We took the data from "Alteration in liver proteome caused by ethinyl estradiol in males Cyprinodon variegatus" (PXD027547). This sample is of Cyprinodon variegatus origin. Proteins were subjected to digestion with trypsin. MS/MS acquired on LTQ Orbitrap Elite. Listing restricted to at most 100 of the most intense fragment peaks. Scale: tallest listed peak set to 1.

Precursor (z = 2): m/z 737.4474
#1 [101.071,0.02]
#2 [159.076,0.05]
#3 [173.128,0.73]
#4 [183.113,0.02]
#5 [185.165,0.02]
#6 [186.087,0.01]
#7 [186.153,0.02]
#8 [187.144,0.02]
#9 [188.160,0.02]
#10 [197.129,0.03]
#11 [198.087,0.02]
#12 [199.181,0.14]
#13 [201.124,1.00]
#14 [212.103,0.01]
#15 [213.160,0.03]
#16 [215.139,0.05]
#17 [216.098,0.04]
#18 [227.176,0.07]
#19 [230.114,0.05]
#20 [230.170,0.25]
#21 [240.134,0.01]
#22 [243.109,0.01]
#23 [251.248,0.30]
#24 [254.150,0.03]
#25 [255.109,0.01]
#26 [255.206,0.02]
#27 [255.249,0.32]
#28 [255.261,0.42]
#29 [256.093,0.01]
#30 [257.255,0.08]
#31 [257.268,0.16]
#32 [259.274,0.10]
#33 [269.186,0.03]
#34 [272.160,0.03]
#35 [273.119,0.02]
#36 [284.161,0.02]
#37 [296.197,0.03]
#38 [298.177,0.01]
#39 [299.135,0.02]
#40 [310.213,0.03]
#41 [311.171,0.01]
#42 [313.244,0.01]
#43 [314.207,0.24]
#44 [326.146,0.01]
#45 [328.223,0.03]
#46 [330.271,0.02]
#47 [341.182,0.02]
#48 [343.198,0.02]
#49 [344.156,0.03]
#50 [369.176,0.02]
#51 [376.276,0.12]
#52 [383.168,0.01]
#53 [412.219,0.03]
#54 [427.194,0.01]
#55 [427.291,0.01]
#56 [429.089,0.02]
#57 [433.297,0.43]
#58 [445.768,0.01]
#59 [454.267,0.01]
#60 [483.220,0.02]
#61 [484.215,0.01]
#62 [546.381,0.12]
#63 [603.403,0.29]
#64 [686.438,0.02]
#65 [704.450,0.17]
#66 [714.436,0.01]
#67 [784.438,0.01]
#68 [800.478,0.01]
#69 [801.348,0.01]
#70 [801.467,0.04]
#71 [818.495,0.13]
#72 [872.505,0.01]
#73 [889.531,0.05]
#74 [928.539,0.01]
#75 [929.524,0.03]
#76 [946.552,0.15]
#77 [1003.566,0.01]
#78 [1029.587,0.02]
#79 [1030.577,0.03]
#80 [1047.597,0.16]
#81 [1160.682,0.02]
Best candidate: TVLITGANTGIGK[TMT6plex]
Estimated probability: 50%
Lower-ranked matches: TVIITGANTGIGK[TMT6plex] [50%]
Identified fragments (best match): b2 = 201.124, a2 = 173.128, y2 = 433.297, y4 = 603.403, whole tag = 230.170, b3 = 314.207, y5 = 704.450, y9 = 1047.597, y8 = 946.552, internal-LI-CO = 199.181, y6 = 818.495, y1 = 376.276, y3 = 546.381, internal-LI = 227.176, internal-IT = 215.139, y7 = 889.531, internal-TG = 159.076, internal-TGA = 230.114, internal-NT = 216.098, y6-NH3 = 801.467, internal-LIT = 328.223, internal-TGAN = 344.156, internal-ITG-H2O = 254.150, internal-VL = 213.160, internal-ITG = 272.160, y9-NH3 = 1030.577, y8-NH3 = 929.524, b3-H2O = 296.197, internal-IT-H2O = 197.129, internal-LIT-H2O = 310.213, y5-H2O = 686.438, internal-NT-H2O = 198.087, y9-H2O = 1029.587, y10 = 1160.682, internal-VL-CO = 185.165, internal-NTG = 273.119, internal-IT-CO = 187.144, internal-ITGA = 343.198, b2-H2O = 183.113, internal-AN = 186.087, internal-TGA-H2O = 212.103, internal-GAN = 243.109, y6-H2O = 800.478, b4 = 427.291, y8-H2O = 928.539, internal-NTG-H2O = 255.109, y7-NH3 = 872.505